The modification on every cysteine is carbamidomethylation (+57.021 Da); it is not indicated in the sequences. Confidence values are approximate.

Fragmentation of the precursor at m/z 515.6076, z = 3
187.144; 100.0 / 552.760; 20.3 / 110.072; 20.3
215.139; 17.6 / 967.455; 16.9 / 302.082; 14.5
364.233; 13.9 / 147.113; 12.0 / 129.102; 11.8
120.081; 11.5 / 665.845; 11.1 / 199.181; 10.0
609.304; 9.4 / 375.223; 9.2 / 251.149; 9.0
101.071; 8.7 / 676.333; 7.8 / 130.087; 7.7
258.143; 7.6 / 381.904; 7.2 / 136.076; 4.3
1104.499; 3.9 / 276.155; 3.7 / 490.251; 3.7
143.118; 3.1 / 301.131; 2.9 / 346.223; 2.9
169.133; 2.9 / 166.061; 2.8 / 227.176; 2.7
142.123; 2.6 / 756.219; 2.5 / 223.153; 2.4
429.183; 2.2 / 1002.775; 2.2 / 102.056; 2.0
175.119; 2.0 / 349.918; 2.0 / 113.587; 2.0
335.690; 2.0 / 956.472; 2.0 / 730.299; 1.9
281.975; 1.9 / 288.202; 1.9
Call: TLLIHYQWDVEK, 99%
Monoisotopic mass: 1543.8035 Da
Precursor mass error: -1.6 ppm
Explained intensity: 81%
Backbone bonds with an ion: 9 of 11
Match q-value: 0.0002
Observed mass: 1543.801 Da
Order taken from the database: T1-L2, Y6-Q7
What each peak is:
- y1, 147.113
- y2, 276.155
- y3, 375.223
- y4, 490.251
- y5, 676.333
- y7, 967.455
- y8, 1104.499
- y8(2+), 552.760
- y9(2+), 609.304
- y10(2+), 665.845
- b2, 215.139
- y1-H2O, 129.102
- y1-NH3, 130.087
- y2-H2O, 258.143
- a2, 187.144
- int(LL-CO), 199.181
- int(LL), 227.176
- int(IH), 251.149
- int(HY), 301.131
- int(LIH), 364.233
- Imm-Q, 101.071
- Imm-E, 102.056
- Imm-H, 110.072
- Imm-Y, 136.076

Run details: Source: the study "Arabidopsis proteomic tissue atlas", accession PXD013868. The sample material stems from Arabidopsis thaliana. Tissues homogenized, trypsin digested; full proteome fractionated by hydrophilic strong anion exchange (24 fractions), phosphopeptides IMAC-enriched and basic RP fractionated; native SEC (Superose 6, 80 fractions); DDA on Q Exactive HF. The proteins underwent trypsin digestion. Instrument: Q Exactive HF; fragmentation: HCD.